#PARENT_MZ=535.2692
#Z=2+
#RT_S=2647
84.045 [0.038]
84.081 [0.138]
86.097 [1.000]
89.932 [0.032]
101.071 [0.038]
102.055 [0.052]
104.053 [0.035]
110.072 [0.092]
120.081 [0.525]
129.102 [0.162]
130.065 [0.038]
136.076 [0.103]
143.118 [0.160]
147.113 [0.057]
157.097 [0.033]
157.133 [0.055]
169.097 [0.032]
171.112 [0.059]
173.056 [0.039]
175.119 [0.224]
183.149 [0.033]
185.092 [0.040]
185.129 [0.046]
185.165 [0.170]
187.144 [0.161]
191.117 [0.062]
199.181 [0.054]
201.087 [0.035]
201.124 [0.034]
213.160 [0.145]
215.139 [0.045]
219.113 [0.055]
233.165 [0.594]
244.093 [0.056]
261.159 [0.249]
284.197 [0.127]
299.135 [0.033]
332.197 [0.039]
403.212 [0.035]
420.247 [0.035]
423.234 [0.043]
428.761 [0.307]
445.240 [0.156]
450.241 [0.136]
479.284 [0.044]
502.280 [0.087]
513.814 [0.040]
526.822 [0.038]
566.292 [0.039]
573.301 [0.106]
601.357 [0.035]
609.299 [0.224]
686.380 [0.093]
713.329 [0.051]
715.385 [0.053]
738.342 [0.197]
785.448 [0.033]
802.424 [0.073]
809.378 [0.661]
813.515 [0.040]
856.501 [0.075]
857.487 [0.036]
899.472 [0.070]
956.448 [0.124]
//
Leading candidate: LFAEGETFR
Estimated confidence: 0.99
Molecular formula: C49H72N12O15 | Error: -0.2 ppm | Cleavages seen: 6 of 8 | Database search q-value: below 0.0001 | Source protein: Beta-lactamase domain protein (Pden_4706, A1BB73) | Protein positions: 142-150 | Stretches of unproven order: G5-E6, T7-F8
What each peak is:
y(1)	175.119
y(3)	423.234
y(5)	609.299
y(6)	738.342
y(7)	809.378
y(8)	956.448
b(2)	261.159
b(3)	332.197
a(2)	233.165
internal FA-CO	191.117
internal AE	201.087
internal FA	219.113
Imm-E-H2O	84.045
Imm-L/I	86.097
Imm-E	102.055
Imm-F	120.081

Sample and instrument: The specimen is from Paracoccus denitrificans SD1. The proteins had been digested by trypsin. Mass spectrometer: Orbitrap Exploris 480. Fragmentation method: HCD.